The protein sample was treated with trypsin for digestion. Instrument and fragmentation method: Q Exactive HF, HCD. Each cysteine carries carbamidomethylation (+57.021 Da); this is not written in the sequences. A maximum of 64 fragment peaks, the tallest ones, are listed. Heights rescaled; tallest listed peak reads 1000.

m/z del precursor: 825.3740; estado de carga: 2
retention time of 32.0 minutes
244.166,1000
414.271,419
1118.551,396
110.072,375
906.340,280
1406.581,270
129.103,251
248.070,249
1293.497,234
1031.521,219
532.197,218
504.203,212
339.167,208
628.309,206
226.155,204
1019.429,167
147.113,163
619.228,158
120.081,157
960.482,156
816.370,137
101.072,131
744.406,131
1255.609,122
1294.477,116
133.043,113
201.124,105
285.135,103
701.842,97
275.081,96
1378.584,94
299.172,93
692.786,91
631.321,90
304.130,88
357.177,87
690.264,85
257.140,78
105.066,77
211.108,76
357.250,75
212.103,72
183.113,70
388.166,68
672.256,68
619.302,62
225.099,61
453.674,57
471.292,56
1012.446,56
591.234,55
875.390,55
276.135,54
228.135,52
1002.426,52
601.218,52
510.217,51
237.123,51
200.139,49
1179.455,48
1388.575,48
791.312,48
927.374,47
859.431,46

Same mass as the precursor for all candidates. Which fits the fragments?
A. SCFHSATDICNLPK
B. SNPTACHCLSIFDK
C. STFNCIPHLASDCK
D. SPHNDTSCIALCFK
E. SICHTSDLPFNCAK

SCFHSATDICNLPK, listed as A. Matched b and y ions by option: 25 for A, 1 for B, 1 for C, 1 for D and 2 for E.

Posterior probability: 0.99
Peak annotations:
y(1) 147.113
y(2) 244.166
y(3) 357.250
y(4) 471.292
y(5) 631.321
y(6) 744.406
y(7) 859.431
y(8) 960.482
y(9) 1031.521
y(10) 1118.551
y(11) 1255.609
y(11)++ 628.309
y(12)++ 701.842
b(2) 248.070
b(4) 532.197
b(5) 619.228
b(6) 690.264
b(7) 791.312
b(8) 906.340
b(8)++ 453.674
b(9) 1019.429
b(9)++ 510.217
b(10) 1179.455
b(11) 1293.497
b(12) 1406.581
y(1)-H2O 129.103
y(2)-H2O 226.155
y(11)-H2O++ 619.302
b(5)-H2O 601.218
b(6)-H2O 672.256
b(12)-H2O 1388.575
a(4) 504.203
a(5) 591.234
a(12) 1378.584
p-H2O++ 816.370
int NL-CO 200.139
int HS 225.099
int NL 228.135
int FH-CO 257.140
int CN 275.081
int FH 285.135
int ICN 388.166
immonium H 110.072
immonium F 120.081
immonium C(cam) 133.043